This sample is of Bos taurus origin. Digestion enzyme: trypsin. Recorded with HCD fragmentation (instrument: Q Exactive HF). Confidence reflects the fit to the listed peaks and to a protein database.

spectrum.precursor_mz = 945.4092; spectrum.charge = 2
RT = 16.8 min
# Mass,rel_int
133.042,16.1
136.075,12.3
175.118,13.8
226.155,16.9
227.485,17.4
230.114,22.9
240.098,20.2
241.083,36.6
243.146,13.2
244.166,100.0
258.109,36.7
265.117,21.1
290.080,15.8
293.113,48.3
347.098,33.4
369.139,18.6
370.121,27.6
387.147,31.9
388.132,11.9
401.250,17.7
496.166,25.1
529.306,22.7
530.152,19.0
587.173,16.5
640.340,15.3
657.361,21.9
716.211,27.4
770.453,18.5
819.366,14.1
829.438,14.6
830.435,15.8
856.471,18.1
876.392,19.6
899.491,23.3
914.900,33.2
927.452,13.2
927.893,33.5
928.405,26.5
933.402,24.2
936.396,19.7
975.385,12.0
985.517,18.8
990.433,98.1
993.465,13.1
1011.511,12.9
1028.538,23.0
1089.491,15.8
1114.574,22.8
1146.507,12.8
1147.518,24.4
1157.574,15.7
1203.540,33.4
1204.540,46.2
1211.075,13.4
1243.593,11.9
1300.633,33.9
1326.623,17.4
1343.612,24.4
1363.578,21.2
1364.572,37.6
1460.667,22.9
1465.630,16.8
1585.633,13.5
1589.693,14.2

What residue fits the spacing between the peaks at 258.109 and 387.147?
The residue mass of glutamate (E) is 129.043, which matches the gap of 129.038.

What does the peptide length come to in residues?
The peptide is 15 residues long.

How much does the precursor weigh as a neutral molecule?
A neutral mass of 1888.804 Da follows from (m/z − 1.00728) × 2.

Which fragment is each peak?
y2+ +PK 244.166
y3+ +R[+0.9840] 401.250
y4+ +Q 529.306
y5+ +Q 657.361
y6+ +L 770.453
y7+ +E 899.491
y8+ +E 1028.538
y9+ +E 1157.574
b2+ +QE 258.109
b3+ +E 387.147
y2-H2O+ 226.155
y5-NH3+ 640.340
y8-NH3+ 1011.511
y11-NH3+ 1326.623
b2-H2O+ 240.098
b2-NH3+ 241.083
b3-H2O+ 369.139
b3-NH3+ 370.121
b4-NH3+ 530.152
b5-NH3+ 587.173
b6-NH3+ 716.211
a2+ 230.114
parent-H2O++ 936.396
int. EC[+57.0215]G 347.098
int. EEE 388.132
imm. C(cam) 133.042

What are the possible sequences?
{"QEEC[+57.0215]GEEEELQQR[+0.9840]PK": 0.90}

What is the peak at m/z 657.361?
The peak at m/z 657.361 belongs to y5+, i.e. the last 5 residues (QQRPK), charge 1+.